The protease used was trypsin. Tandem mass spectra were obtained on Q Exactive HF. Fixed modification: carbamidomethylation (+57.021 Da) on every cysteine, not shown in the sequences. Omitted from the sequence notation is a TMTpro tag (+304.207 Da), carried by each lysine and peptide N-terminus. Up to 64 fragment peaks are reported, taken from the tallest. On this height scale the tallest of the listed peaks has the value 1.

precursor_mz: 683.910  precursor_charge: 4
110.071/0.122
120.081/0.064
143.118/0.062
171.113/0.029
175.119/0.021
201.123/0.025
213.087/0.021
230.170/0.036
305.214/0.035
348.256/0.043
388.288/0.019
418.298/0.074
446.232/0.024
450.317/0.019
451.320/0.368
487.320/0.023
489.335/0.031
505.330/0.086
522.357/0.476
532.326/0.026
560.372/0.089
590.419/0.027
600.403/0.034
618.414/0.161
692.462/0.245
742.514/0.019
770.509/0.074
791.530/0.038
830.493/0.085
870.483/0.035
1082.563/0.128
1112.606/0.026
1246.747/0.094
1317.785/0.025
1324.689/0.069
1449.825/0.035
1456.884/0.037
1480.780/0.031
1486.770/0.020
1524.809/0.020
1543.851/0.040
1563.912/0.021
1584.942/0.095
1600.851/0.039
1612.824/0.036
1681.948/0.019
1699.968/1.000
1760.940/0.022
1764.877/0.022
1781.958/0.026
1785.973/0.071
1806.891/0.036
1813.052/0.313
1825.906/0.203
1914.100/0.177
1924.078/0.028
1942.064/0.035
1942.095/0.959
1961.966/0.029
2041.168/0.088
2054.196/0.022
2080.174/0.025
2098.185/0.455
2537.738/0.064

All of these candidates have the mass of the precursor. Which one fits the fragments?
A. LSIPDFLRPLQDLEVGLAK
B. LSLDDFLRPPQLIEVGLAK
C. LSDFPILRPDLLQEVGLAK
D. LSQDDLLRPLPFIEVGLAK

The answer is A. Matched fragment ions of the b and y series: 16 for A, 12 for B, 11 for C and 11 for D.

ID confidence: 0.99
Fragment matches: 1699.968 b12, 1942.095 b14, 522.357 y2, 2098.185 b16, 451.320 y1, 1813.052 b13, 692.462 y4, 1914.100 a14, 618.414 b3, 1584.942 b11, 1246.747 b8, 2041.168 b15, 505.330 b2, 830.493 b5, 418.298 b1, 120.081 immonium F, 143.118 int GL-28, 791.530 y5, 1456.884 b10, 305.214 tag ion, 600.403 b3-18, 171.113 int GL, 1924.078 b14-18, 590.419 a3, 201.123 int SI, 2080.174 b16-18, 487.320 b2-18, 213.087 int PD, 1681.948 b12-18